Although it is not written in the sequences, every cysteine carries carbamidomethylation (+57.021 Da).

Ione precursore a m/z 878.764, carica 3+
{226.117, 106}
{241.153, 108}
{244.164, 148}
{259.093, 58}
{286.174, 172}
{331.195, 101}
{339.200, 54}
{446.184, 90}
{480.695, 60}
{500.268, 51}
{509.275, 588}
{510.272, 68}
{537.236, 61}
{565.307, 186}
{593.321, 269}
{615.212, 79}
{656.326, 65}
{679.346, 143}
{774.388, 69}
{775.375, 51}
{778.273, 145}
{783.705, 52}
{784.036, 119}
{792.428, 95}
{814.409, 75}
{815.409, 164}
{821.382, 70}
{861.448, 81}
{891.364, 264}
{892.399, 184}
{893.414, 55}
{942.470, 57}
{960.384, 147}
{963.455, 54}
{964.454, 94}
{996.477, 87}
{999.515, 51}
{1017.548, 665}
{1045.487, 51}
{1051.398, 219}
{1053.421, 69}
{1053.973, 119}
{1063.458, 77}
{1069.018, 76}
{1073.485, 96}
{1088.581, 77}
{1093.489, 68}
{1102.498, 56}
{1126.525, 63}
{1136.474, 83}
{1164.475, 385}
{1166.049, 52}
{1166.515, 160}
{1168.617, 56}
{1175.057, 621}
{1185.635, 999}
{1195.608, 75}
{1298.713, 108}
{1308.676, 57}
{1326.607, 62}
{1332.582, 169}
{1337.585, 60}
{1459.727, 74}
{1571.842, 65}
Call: TALPN(deam)GGCQYLCLPAPQINPHSPK, probability 98%
Modified residues: deamidation on N5; Molecular formula: C115H180N32O35S2; Theoretical neutral mass: 2633.2730 Da; Intensity explained: 55%; Residues whose order the peaks leave open: T1-L3, G6-Y10, L11-C12, P16-Q17, P20-H21, P23-K24
Peak annotations: 244.164 (y2), 331.195 (y3), 565.307 (y5), 679.346 (y6), 792.428 (y7), 1017.548 (y9), 509.275 (y9^2), 1088.581 (y10), 1185.635 (y11), 593.321 (y11^2), 1298.713 (y12), 1571.842 (y14), 1069.018 (y19^2), 1126.525 (y20^2), 1175.057 (y21^2), 783.705 (y21^3), 286.174 (b3), 1063.458 (b10), 226.117 (y4-NH3^2), 500.268 (y9-H2O^2), 1168.617 (y11-NH3), 1166.049 (y21-H2O^2), 339.200 (int PQI), 784.036 (y21^3 isotope)

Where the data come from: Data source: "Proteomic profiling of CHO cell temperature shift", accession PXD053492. Organism: Cricetulus griseus. The protease used was trypsin. Instrument used: Orbitrap Eclipse. Fragmentation used: HCD.